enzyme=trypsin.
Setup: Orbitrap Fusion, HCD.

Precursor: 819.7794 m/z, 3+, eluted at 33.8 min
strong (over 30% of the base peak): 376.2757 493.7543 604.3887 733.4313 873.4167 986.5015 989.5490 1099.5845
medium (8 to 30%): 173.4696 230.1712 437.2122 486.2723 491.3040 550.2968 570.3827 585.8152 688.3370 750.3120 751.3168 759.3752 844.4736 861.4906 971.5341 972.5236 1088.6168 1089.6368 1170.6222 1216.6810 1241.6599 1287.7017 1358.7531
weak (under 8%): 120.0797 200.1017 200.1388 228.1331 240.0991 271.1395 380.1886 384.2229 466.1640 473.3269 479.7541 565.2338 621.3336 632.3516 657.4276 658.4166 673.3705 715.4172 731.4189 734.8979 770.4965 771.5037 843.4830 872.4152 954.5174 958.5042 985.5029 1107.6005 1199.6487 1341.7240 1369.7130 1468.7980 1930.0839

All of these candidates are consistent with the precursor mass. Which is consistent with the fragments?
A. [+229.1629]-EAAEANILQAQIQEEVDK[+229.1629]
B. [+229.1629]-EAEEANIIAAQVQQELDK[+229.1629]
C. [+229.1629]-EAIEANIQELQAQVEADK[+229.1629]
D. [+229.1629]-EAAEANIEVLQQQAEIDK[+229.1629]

It's B: [+229.1629]-EAEEANIIAAQVQQELDK[+229.1629].

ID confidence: firm
Interpreted peaks: 200.1017 = internal AQ | 200.1388 = internal NI-CO | 228.1331 = internal NI | 230.1712 = whole tag | 271.1395 = internal AAQ | 376.2757 = y1 | 384.2229 = internal IAAQ | 486.2723 = y6-H2O 2+ | 491.3040 = y2 | 604.3887 = y3 | 688.3370 = b4 | 715.4172 = y4-H2O | 733.4313 = y4 | 759.3752 = b5 | 843.4830 = y5-H2O | 861.4906 = y5 | 873.4167 = b6 | 958.5042 = a7 | 971.5341 = y6-H2O | 972.5236 = y6-NH3 | 986.5015 = b7 | 989.5490 = y6 | 1088.6168 = y7 | 1099.5845 = b8 | 1170.6222 = b9 | 1199.6487 = y8-NH3 | 1216.6810 = y8 | 1241.6599 = b10 | 1341.7240 = y10-NH3 | 1358.7531 = y10 | 1369.7130 = b11 | 1468.7980 = b12